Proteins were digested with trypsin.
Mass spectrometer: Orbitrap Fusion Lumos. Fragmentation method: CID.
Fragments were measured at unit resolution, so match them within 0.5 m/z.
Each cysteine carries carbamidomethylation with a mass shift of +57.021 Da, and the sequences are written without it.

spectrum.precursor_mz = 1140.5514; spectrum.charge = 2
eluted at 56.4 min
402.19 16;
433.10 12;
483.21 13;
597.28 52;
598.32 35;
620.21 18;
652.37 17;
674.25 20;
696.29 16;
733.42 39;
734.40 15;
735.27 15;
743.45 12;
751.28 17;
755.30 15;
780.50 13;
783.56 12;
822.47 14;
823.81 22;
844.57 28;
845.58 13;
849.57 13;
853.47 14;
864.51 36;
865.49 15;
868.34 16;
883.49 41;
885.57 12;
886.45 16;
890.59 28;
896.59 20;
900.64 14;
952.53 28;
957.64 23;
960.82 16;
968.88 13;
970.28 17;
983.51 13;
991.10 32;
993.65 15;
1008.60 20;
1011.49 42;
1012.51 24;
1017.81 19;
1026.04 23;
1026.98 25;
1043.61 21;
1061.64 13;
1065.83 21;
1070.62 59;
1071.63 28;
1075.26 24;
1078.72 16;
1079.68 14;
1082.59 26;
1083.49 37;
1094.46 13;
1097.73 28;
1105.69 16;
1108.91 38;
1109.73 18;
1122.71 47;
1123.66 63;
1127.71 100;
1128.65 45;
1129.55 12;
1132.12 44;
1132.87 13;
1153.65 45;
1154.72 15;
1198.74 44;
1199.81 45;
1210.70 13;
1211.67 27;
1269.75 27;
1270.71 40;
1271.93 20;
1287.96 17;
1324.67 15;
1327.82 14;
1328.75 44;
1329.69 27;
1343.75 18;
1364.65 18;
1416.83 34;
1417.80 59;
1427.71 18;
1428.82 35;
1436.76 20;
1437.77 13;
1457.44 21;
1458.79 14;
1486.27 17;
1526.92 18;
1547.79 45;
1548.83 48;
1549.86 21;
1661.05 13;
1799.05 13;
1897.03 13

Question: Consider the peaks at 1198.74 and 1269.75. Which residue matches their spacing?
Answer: The spacing of 71.01 matches alanine (A), whose residue mass is 71.04.

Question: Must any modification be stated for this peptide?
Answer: No.

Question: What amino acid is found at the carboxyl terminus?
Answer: The residue is arginine (R).

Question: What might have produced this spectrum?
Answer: MHVDHLMFAAGPEGLEVEAAR (prob. 99%)

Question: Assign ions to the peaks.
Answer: 844.57: y8, 1070.62: y10, 1127.71: y11, 1198.74: y12, 1269.75: y13, 1416.83: y14, 1547.79: y15, 1661.05: y16, 1075.26: y20^2, 483.21: b4, 733.42: b6, 864.51: b7, 1011.49: b8, 1082.59: b9, 1153.65: b10, 1210.70: b11, 1436.76: b13, 983.51: a8, 734.40: b6 iso1, 845.58: y8 iso1, 865.49: b7 iso1, 1012.51: b8 iso1, 1071.63: y10 iso1, 1128.65: y11 iso1, 1154.72: b10 iso1, 1437.77: b13 iso1, 1548.83: y15 iso1

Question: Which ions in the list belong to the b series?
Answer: b4, b6, b7, b8, b9, b10, b11 and b13.

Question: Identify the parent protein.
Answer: Glycosyltransferase (H641_05385, U1FCH4), residues 1 to 21.

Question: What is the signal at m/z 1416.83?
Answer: m/z 1416.83 is assigned as y14, that is, the last 14 residues (FAAGPEGLEVEAAR), charge 1+.